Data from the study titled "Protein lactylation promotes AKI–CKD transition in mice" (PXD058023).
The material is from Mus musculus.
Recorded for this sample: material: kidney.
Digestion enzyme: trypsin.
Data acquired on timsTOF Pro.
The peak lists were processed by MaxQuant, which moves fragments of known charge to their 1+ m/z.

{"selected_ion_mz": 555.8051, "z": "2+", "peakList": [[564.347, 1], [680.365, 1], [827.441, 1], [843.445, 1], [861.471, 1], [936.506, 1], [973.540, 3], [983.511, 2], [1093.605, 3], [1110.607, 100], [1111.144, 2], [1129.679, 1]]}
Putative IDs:
1. HLQSK[hydroxyisobutyryl]FHK	40%
Measured neutral mass: 1109.596 Da
Fragment ions:
mz,ion
680.37,b5
827.44,b6
843.45,y6-NH3
973.54,y7
1110.61,precursor